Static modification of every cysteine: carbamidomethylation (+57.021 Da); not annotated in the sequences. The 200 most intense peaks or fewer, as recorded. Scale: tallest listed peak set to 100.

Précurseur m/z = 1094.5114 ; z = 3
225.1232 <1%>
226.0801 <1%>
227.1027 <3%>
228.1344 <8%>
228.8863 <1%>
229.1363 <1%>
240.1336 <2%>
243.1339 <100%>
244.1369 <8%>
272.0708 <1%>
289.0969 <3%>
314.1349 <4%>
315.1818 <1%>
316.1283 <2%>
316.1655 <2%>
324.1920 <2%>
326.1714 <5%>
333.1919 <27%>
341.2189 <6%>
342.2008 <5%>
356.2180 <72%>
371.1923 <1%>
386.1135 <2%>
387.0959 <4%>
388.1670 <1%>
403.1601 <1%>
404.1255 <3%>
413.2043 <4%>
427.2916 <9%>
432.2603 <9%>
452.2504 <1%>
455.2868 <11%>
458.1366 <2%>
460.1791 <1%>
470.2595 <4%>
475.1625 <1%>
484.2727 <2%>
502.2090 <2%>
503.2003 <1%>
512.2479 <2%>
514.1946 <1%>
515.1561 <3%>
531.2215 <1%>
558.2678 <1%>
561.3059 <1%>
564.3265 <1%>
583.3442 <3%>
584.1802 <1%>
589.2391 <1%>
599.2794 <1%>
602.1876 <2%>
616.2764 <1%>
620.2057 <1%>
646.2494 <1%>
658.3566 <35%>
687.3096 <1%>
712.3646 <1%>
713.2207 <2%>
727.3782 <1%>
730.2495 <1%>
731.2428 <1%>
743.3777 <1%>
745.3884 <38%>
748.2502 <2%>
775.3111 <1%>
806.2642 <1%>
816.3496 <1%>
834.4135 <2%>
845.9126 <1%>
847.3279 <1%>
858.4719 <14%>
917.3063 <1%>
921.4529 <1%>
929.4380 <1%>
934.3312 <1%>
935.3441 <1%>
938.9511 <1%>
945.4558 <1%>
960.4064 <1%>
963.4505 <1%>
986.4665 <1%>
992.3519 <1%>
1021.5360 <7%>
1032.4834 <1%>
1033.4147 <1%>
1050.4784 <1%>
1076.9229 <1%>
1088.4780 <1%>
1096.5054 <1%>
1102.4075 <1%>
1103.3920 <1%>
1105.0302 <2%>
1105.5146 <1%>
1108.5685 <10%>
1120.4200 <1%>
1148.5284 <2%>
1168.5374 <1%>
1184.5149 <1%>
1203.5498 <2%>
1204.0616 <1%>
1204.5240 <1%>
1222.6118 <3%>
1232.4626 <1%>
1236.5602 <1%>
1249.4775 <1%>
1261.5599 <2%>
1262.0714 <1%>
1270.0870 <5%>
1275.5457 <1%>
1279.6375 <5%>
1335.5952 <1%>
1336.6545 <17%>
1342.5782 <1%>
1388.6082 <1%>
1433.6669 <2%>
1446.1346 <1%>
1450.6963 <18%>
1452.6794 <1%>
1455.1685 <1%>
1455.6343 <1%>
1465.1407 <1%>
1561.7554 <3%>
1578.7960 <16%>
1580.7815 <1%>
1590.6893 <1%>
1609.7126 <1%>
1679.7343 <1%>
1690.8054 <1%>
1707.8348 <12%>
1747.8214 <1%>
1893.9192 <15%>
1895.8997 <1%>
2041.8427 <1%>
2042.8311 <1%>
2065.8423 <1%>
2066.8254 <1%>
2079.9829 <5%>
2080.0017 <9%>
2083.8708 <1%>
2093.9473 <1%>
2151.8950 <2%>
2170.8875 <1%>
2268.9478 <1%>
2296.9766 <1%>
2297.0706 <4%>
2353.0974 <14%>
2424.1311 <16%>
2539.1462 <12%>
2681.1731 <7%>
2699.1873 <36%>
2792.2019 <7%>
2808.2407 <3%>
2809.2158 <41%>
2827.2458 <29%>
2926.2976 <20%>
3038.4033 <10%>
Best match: IELVQCDAGSEWWEKNGGNSYISPEVWK
Probability correct: 99%
Modified residues: only the fixed ones; Molecular formula: C147H213N37O47S; Error: -0.4 ppm; Explained intensity: 87%; Bonds covered: 25 of 27; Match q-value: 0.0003; From protein: Putative isocitrate/isopropylmalate dehydrogenase (icd, A0A060HKT0); Precursor neutral mass: 3280.512 Da
What each peak is: 225.1232 b2-18, 227.1027 int(PE), 228.1344 int(VQ), 229.1363 int(VQ) isotope, 243.1339 b2, 244.1369 b2 isotope, 289.0969 int(QC), 314.1349 int(SPE), 315.1818 y2-18, 316.1283 int(EW), 316.1655 y2-17, 324.1920 int(ELV-18), 326.1714 int(PEV), 333.1919 y2, 341.2189 int(LVQ), 342.2008 int(ELV), 356.2180 b3, 388.1670 int(VQC), 403.1601 int(SEW), 404.1255 int(QCD), 413.2043 int(SPEV), 427.2916 a4, 432.2603 y3, 455.2868 b4, 470.2595 int(ELVQ), 475.1625 int(QCDA), 502.2090 int(EWW), 512.2479 int(PEVW), 558.2678 int(WEKN), 561.3059 y4, 583.3442 b5, 589.2391 int(SEWW), 658.3566 y5, 727.3782 y6-18, 743.3777 b6, 745.3884 y6, 845.9126 y15-17^2, 858.4719 y7, 929.4380 b8, 938.9511 y16-17^2, 986.4665 b9, 1021.5360 y8, 1096.5054 y18-17^2, 1105.0302 y18^2, 1108.5685 y9, 1148.5284 y19^2, 1168.5374 y20-17^2, 1222.6118 y10, 1261.5599 y22-17^2, 1262.0714 y22-17^2 isotope, 1270.0870 y22^2, 1279.6375 y11, 1336.6545 y12, 1388.6082 b12, 1433.6669 y13-17, 1450.6963 y13, 1561.7554 y14-17, 1578.7960 y14, 1690.8054 y15-17, 1707.8348 y15, 1893.9192 y16, 2079.9829 y17, 2353.0974 y20, 2424.1311 y21, 2539.1462 y22, 2681.1731 y23-18, 2699.1873 y23, 2809.2158 y24-18, 2827.2458 y24, 2926.2976 y25

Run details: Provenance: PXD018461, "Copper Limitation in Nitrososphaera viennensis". This sample is of Nitrososphaera viennensis EN76 origin. Sample details: strain: EN76; material: cells; treatment: copper limitation (TETA chelator); time: 13 days; extract: TRIzol protein extract. The proteins were cleaved with trypsin. Instrument for these spectra: Q Exactive Plus. Multiply charged fragments may be listed at their singly charged m/z, since the data were charge-deconvoluted.